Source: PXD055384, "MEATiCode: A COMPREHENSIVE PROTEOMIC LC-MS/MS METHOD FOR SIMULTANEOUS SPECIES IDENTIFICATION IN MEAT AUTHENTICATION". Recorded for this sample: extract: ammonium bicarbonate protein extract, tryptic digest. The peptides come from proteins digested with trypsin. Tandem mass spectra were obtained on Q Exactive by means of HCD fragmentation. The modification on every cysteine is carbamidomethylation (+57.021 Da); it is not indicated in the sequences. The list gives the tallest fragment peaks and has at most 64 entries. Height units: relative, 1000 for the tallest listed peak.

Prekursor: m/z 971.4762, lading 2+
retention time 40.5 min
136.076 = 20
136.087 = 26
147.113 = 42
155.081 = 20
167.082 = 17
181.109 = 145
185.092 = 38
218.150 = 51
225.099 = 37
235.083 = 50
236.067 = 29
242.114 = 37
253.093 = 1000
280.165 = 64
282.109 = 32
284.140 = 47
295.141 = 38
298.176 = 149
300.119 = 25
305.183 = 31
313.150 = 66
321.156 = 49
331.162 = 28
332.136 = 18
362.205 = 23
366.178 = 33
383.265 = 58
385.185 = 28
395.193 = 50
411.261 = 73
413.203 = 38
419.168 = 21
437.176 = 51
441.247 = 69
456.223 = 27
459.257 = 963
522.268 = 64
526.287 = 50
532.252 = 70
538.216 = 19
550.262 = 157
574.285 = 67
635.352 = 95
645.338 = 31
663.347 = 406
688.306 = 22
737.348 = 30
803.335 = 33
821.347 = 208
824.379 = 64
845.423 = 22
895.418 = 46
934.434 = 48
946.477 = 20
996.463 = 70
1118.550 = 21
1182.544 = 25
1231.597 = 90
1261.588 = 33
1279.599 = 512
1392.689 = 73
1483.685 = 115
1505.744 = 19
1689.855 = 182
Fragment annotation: 147.113 is y1, 218.150 is y2, 305.183 is y3, 362.205 is y4, 459.257 is y5, 574.285 is y6, 737.348 is y7, 824.379 is y8, 895.418 is y9, 996.463 is y10, 1182.544 is y11, 1279.599 is y12, 1392.689 is y13, 1689.855 is y16, 845.423 is y16++, 253.093 is b2, 437.176 is b4, 550.262 is b5, 663.347 is b6, 946.477 is b8, 1483.685 is b13, 441.247 is y5-H2O, 1261.588 is y12-H2O, 235.083 is b2-H2O, 332.136 is b3-H2O, 419.168 is b4-H2O, 532.252 is b5-H2O, 645.338 is b6-H2O, 225.099 is a2, 522.268 is a5, 635.352 is a6, 155.081 is PG internal, 167.082 is PS-H2O internal, 185.092 is PS internal, 242.114 is PGS internal, 280.165 is PSL-H2O internal, 282.109 is DPS-H2O internal, 284.140 is PW internal, 298.176 is PSL internal, 300.119 is DPS internal, 313.150 is PGSA internal, 385.185 is PWT internal, 411.261 is PSLL internal, 413.203 is DPSL internal, 456.223 is PWTA internal, 136.076 is Y immonium
Sequence: HDPSLLPWTASYDPGSAK
Confidence in the match: 99%
Formula: C88H128N22O28
Mass error: +5.7 ppm
Explained intensity: 84%
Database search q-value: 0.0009
Residues the ladder does not order: H1-D2, P3-S4